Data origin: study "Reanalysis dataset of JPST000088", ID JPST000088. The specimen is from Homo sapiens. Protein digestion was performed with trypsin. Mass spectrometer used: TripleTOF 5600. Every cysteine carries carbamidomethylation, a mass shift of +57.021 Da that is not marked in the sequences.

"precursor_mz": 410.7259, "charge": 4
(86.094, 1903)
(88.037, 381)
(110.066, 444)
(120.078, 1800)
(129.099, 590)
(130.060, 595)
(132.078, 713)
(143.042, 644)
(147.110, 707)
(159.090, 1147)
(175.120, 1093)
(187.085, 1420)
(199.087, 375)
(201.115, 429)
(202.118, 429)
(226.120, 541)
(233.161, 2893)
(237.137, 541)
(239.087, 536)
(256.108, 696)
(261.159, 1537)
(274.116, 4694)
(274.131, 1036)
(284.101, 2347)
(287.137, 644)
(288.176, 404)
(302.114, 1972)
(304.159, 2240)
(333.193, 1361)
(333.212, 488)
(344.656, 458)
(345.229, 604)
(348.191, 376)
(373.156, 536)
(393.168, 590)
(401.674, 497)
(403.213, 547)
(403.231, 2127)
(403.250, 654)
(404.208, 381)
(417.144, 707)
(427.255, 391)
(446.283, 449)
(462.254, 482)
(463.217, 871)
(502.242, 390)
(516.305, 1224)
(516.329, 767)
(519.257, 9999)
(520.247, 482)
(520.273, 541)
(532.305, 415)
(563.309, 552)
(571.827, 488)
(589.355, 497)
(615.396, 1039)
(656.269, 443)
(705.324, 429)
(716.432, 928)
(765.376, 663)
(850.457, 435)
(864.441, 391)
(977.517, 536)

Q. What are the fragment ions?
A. y1 = 175.120 | y2 = 304.159 | y3 = 403.231 | y3^2+ = 202.118 | y4 = 516.305 | y6 = 716.432 | y7^2+ = 427.255 | b2 = 261.159 | b3 = 348.191 | b4 = 463.217 | y2-NH3 = 287.137 | y9-NH3^2+ = 532.305 | a2 = 233.161 | imm. L/I = 86.094

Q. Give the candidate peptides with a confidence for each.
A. FLSDPQVHTVLVER
ID confidence: 99%
Competing matches: nothing close

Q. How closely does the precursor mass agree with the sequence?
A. The computed m/z is 410.7255; the error is therefore +0.9 ppm.